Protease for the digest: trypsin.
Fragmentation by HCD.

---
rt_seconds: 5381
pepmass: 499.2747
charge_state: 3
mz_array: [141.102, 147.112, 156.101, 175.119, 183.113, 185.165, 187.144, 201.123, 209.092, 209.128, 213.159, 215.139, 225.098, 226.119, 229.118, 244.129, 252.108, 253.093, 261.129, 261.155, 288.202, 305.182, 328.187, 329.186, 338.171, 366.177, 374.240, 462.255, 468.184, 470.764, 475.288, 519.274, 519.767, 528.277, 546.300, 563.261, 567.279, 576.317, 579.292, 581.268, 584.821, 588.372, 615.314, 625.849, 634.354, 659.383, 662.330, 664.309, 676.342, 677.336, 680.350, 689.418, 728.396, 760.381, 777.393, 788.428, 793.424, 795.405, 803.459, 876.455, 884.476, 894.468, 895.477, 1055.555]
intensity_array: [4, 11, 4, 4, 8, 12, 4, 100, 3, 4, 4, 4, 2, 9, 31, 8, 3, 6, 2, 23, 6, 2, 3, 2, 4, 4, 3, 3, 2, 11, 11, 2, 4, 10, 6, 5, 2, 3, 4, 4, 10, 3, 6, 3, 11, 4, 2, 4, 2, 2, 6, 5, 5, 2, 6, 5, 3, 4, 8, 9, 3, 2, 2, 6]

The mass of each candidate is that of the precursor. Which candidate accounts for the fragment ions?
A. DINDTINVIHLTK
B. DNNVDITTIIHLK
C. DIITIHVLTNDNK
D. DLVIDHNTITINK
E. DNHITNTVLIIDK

D, which is DLVIDHNTITINK. Ion matches (b and y): 3 for A, 1 for B, 4 for C, 14 for D and 2 for E.

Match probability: 99%
What each peak is:
| m/z | ion |
|---|---|
| 147.112 | y1 |
| 185.165 | internal LV-CO |
| 187.144 | internal TI-CO |
| 201.123 | a2 |
| 213.159 | internal LV |
| 215.139 | internal TI |
| 225.098 | internal DH-CO |
| 229.118 | b2 |
| 244.129 | y2-NH3 |
| 252.108 | internal HN |
| 253.093 | internal DH |
| 261.155 | y2 |
| 328.187 | b3 |
| 366.177 | internal IDH |
| 374.240 | y3 |
| 462.255 | y8-NH3++ |
| 468.184 | internal DHNT |
| 470.764 | y8++ |
| 475.288 | y4 |
| 519.274 | y9-H2O++ |
| 519.767 | y9-NH3++ |
| 528.277 | y9++ |
| 584.821 | y10++ |
| 588.372 | y5 |
| 634.354 | y11++ |
| 689.418 | y6 |
| 803.459 | y7 |
| 1055.555 | y9 |